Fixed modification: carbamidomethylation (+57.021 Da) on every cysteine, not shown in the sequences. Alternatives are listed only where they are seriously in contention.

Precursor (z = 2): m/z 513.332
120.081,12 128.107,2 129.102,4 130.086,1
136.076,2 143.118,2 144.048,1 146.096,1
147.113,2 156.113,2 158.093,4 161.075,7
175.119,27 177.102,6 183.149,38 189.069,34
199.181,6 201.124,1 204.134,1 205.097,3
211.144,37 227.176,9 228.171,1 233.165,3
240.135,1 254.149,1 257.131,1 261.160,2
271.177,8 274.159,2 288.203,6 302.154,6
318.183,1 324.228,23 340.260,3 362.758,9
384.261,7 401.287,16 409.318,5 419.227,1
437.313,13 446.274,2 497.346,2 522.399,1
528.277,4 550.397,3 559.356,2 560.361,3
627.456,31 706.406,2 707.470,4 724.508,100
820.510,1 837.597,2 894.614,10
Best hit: MGIPLILIR
Probability correct: 0.99
Modified residues: none
Bonds covered: 7 of 8
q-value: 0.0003
From protein: Adenine phosphoribosyltransferase (apt, Q73M27)
Observed mass: 1024.649 Da
Order not shown by the fragments: none
Peaks accounted for: {"y1-NH3": 158.093, "a2": 161.075, "y1": 175.119, "internal IP-CO": 183.149, "b2": 189.069, "internal LI-CO": 199.181, "internal IP": 211.144, "internal LI": 227.176, "y2-NH3": 271.177, "a3": 274.159, "y2": 288.203, "b3": 302.154, "internal IPL": 324.228, "internal LIL": 340.260, "y6++": 362.758, "y3-NH3": 384.261, "y3": 401.287, "internal IPLI": 437.313, "y4-NH3": 497.346, "internal PLILI": 550.397, "y5": 627.456, "y6": 724.508, "y7": 837.597, "y8": 894.614}

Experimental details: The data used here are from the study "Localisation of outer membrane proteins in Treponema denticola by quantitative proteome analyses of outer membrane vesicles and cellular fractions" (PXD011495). The sample originates from Treponema denticola ATCC 35405. Sample conditions: strain: ATCC 35405. Enzyme used for proteolysis: trypsin. The fragmentation method was HCD, and the measurements were made on Q Exactive.